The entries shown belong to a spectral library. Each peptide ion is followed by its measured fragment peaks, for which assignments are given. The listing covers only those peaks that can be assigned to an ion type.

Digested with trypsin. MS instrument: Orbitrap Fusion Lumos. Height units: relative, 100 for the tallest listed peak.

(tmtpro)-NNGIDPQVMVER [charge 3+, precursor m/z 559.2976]
226.118 [23%] internal PQ,
287.133 [7%] y2-NH3,
304.161 [10%] y2,
305.215 [21%] cleaved tag,
325.186 [12%] internal PQV,
372.195 [8%] y6-H2O 2+,
403.229 [8%] y3,
419.257 [55%] b1,
429.729 [12%] y7 2+,
456.228 [10%] internal PQVM,
533.300 [17%] b2,
534.267 [37%] y4,
590.321 [100%] b3,
633.338 [57%] y5,
675.410 [7%] a4,
703.409 [13%] b4,
761.399 [27%] y6,
818.434 [37%] b5,
858.450 [86%] y7,
973.476 [17%] y8
Reliability: 99%

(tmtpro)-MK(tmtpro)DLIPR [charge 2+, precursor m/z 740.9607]
175.119 [13%] y1,
255.144 [10%] y2-NH3,
272.170 [21%] y2,
305.214 [14%] cleaved tag,
385.255 [6%] y3,
436.255 [8%] b1,
498.339 [100%] y4,
548.836 [24%] b4 2+,
605.379 [36%] b5 2+,
613.367 [6%] y5,
732.447 [20%] precursor-NH3 2+,
983.580 [47%] b3,
1096.668 [6%] b4,
1209.759 [12%] b5
Reliability: 95%

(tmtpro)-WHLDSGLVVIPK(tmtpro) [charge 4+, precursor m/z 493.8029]
110.071 [10%] H immonium,
274.690 [33%] y2 2+,
305.215 [3%] cleaved tag,
314.679 [10%] b2 2+,
371.222 [7%] b3 2+,
373.169 [2%] internal LDSG,
428.735 [28%] b4 2+,
451.319 [30%] y1,
463.246 [3%] b5-H2O 2+,
472.250 [11%] b5 2+,
491.756 [59%] b6-H2O 2+,
500.761 [100%] b6 2+,
548.372 [66%] y2,
557.303 [58%] b7 2+,
606.837 [15%] b8 2+,
628.352 [11%] b2,
656.371 [1%] b9 2+,
656.874 [1%] b9 2+ 13C,
741.433 [2%] b3,
1000.517 [4%] b6,
1113.606 [2%] b7,
1212.661 [2%] b8
Reliability: 99%

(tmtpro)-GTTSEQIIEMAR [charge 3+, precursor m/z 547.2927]
175.119 [18%] y1,
217.082 [7%] internal SE,
229.130 [8%] y2-NH3,
240.098 [6%] internal EQ-H2O,
243.134 [6%] internal IE,
246.155 [5%] y2,
258.108 [4%] internal EQ,
305.214 [13%] cleaved tag,
360.170 [9%] y3-NH3,
362.235 [15%] b1,
377.196 [30%] y3,
421.730 [4%] y7-H2O 2+,
445.273 [6%] b2-H2O,
463.282 [21%] b2,
488.228 [6%] y4-H2O,
506.238 [51%] y4,
536.335 [5%] a3,
564.330 [42%] b3,
619.322 [100%] y5,
623.366 [7%] a4,
633.352 [36%] b4-H2O,
651.363 [38%] b4,
732.406 [43%] y6,
752.412 [8%] a5,
762.389 [3%] b5-H2O,
780.405 [35%] b5,
843.437 [12%] y7-NH3,
860.463 [20%] y7,
880.473 [5%] a6,
890.458 [3%] b6-H2O,
908.464 [38%] b6
Reliability: 99%

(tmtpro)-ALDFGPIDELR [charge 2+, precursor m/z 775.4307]
175.118 [17%] y1,
245.076 [3%] internal DE,
271.175 [4%] y2-NH3,
288.202 [36%] y2,
305.215 [7%] cleaved tag,
326.170 [6%] internal PID,
348.256 [4%] a1,
376.251 [24%] b1,
383.191 [7%] internal GPID,
399.235 [3%] y3-H2O,
400.214 [2%] y7 2+,
417.244 [55%] y3,
455.212 [4%] internal PIDE,
489.335 [9%] b2,
515.244 [5%] y4-NH3,
532.270 [5%] y4,
604.361 [47%] b3,
725.377 [3%] y6-NH3,
742.404 [6%] y6,
751.430 [17%] b4,
766.425 [5%] precursor-H2O 2+,
782.402 [3%] y7-NH3,
799.429 [14%] y7,
808.450 [28%] b5,
929.471 [3%] y8-NH3,
946.496 [100%] y8,
990.596 [2%] a7,
1018.588 [6%] b7,
1044.500 [2%] y9-NH3,
1061.519 [12%] y9,
1133.610 [13%] b8,
1174.604 [16%] y10,
1234.658 [2%] a9,
1262.650 [9%] b9
Reliability: 99%